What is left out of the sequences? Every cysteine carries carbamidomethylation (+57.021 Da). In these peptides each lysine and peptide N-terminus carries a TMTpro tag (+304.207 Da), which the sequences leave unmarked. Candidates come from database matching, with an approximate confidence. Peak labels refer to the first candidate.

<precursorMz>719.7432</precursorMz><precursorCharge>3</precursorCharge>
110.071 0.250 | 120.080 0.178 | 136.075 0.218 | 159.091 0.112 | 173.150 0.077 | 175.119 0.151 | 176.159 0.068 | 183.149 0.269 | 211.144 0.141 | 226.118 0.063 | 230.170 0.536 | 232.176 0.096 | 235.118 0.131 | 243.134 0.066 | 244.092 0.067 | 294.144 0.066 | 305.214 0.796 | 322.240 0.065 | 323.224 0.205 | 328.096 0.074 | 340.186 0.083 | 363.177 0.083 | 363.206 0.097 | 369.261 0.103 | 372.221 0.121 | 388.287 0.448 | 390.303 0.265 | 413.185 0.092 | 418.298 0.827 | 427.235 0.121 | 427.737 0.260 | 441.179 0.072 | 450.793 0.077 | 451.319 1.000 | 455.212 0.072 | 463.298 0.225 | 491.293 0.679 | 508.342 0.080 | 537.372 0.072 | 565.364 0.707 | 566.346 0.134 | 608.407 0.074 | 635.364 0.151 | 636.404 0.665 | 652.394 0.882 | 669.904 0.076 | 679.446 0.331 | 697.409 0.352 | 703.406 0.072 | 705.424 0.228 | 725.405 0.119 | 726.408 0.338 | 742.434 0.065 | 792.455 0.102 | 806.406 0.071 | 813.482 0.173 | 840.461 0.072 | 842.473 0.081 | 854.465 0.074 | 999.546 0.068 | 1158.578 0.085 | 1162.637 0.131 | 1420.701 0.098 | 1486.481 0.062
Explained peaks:
m/z 451.319: y1 +K
m/z 566.346: y2 +D
m/z 1158.578: y7
m/z 1420.701: y9 +YV
m/z 369.261: b1^2 +K
m/z 450.793: b2^2 +Y
m/z 703.406: b7^2
m/z 120.080: imm. F
m/z 136.075: imm. Y
m/z 159.091: imm. W
m/z 305.214: whole tag
Peptide: KYVGFDSWDK (99%)
PTMs: only the fixed ones
Elemental formula: C83[13C]21H156N16[15N]6O26
Monoisotopic mass: 2156.2088 Da
Precursor error: -0.5 ppm
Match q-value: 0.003
Protein match: Ubiquitin carboxyl-terminal hydrolase 15 (Usp15, Q8R5H1)
Precursor neutral mass: 2156.208 Da
Order not fixed by the main ion series: G4-S7

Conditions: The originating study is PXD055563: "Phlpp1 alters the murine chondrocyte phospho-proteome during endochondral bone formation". Source organism: Mus musculus. Recorded for this sample: material: chondrocytes; extract: total protein (unenriched); fraction: 04. Proteins were subjected to digestion with trypsin. The mass spectrometer used for acquisition was Orbitrap Fusion Lumos.